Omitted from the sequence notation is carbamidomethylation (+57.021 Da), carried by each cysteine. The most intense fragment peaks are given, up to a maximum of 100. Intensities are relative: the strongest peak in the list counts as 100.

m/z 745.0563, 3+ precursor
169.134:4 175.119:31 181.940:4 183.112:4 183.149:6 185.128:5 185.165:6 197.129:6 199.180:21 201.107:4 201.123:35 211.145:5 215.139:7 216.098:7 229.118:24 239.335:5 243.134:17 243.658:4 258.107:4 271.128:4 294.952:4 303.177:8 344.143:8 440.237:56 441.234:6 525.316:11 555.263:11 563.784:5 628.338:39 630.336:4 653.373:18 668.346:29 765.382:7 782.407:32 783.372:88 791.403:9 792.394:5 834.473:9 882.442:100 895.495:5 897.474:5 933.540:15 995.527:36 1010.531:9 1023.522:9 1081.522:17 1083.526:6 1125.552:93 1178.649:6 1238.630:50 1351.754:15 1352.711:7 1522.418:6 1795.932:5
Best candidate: [+26.0157]-TRLQQELDDLLVDLDHQR (confidence 0.70)
Explained peaks: 175.119 y1 | 201.123 int LD-CO | 215.139 int EL-CO | 229.118 int LD | 243.134 int EL | 258.107 int QE | 303.177 y2 | 344.143 int LDD | 440.237 y3 | 525.316 b4 | 555.263 y4 | 653.373 b5 | 668.346 y5 | 765.382 b6-NH3 | 782.407 b6 | 783.372 y6 | 882.442 y7 | 895.495 b7 | 897.474 b15(2+) | 995.527 y8 | 1010.531 b8 | 1125.552 b9 | 1238.630 b10

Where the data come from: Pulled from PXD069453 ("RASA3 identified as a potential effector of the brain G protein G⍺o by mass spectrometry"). Sample from Mus musculus. Sample conditions: material: whole brain lysate immunoprecipitate; treatment: control IgG IP; extract: gel plug in-gel tryptic digest. Digestion enzyme: trypsin. Which instrument and fragmentation? Q Exactive Plus and HCD.